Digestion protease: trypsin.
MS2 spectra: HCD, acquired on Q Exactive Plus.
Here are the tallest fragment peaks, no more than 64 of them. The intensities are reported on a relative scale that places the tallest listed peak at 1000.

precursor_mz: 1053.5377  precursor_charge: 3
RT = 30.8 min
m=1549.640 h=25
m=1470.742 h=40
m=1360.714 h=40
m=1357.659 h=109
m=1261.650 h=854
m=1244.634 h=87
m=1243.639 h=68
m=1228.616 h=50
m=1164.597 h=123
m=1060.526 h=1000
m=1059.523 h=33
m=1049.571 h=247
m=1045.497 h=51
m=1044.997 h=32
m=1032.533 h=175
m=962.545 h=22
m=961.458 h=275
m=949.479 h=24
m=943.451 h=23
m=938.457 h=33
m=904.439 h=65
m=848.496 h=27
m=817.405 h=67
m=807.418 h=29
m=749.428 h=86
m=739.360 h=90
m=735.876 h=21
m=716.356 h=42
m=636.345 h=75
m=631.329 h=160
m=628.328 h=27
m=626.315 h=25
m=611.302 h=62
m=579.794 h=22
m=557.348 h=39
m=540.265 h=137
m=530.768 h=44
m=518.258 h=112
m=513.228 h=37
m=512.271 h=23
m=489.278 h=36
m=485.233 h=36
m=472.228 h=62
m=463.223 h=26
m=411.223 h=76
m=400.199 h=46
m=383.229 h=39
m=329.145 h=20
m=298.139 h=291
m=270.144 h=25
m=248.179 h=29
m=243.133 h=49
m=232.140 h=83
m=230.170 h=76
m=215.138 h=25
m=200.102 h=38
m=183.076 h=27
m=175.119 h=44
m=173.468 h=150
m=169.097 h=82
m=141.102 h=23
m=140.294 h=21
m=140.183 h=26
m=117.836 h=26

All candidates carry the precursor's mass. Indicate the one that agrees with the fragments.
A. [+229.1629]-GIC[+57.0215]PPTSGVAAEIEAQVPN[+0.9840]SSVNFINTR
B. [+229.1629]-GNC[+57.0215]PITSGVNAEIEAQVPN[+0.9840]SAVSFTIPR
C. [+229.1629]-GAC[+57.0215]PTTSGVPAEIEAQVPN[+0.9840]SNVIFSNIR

C, which is [+229.1629]-GAC[+57.0215]PTTSGVPAEIEAQVPN[+0.9840]SNVIFSNIR. Looking at matched b and y ions, we get 1 for A, 2 for B and 20 for C.

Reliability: high, 99%
Fragment ions:
mz,ion
141.102,internal PA-CO
169.097,internal PA
175.119,y1
200.102,internal AQ
215.138,internal EI-CO
230.170,cleaved tag
243.133,internal EI
298.139,internal PAE
329.145,internal EAQ
411.223,internal PAEI
489.278,y4
513.228,internal PN[+0.9840]SNV
518.258,b3
540.265,internal PAEIE
611.302,internal PAEIEA
626.315,internal PN[+0.9840]SNVI
631.329,y11^2
636.345,y5
716.356,b5
749.428,y6
817.405,b6
848.496,y7
904.439,b7
943.451,b8-H2O
961.458,b8
962.545,y8
1032.533,a9
1049.571,y9
1060.526,b9
1164.597,y10
1228.616,b11
1243.639,y11-H2O
1244.634,y11-NH3
1261.650,y11
1357.659,b12
1360.714,y12
1470.742,b13